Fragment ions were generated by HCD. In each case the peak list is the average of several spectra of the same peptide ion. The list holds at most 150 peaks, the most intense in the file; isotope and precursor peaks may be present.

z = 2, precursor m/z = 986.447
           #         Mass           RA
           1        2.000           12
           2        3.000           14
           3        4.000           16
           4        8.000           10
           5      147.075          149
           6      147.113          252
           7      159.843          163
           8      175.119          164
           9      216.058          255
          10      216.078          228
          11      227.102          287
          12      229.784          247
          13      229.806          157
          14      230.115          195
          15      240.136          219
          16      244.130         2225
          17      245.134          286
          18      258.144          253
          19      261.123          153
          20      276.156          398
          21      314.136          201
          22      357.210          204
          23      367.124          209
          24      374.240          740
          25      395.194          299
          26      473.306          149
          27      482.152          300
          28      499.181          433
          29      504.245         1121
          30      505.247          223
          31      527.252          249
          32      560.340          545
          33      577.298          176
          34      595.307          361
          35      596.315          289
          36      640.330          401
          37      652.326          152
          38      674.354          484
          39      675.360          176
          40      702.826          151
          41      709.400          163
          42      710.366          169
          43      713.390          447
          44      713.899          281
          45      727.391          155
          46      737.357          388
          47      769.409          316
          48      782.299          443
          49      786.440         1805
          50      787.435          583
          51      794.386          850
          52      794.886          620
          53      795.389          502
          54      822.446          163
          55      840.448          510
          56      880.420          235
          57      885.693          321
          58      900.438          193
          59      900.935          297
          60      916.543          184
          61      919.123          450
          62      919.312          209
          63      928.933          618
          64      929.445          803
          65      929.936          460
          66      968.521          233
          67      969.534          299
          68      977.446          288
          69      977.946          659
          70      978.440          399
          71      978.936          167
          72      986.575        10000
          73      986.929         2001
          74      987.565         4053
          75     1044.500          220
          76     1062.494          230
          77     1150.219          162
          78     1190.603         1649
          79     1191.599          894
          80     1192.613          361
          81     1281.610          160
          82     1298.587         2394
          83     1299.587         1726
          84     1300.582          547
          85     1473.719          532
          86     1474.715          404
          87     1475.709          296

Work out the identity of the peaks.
{"147.113": "y1+", "258.144": "y2-H2O+", "276.156": "y2+", "357.210": "y3-H2O+", "367.124": "b4-H2O+", "482.152": "b5-NH3+", "499.181": "b5+", "652.326": "y5+", "737.357": "y13++", "782.299": "b8+", "794.386": "y14++", "794.886": "y14++ iso1", "795.389": "y14++ iso2", "880.420": "y7+", "900.438": "y16++", "900.935": "y16++ iso1", "928.933": "y17++", "929.445": "y17++ iso1", "929.936": "y17++ iso2", "977.446": "precursor-H2O++", "977.946": "precursor-NH3++", "978.440": "precursor-NH3++ iso1", "978.936": "precursor-NH3++ iso2", "1190.603": "y10+", "1191.599": "y10+ iso1", "1192.613": "y10+ iso2", "1473.719": "y13+", "1474.715": "y13+ iso1", "1475.709": "y13+ iso2"}

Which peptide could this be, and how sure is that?
DGPDNPAN[+0.9840]GPRPMYNVEK
Certainty: 0.99

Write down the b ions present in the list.
b5 and b8.

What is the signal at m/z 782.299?
m/z: 782.299 | Ion: b8+ | Description: the first 8 residues (DGPDNPAN), charge 1+

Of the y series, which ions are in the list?
y1, y2, y5, y7, y10, y13, y14, y16 and y17.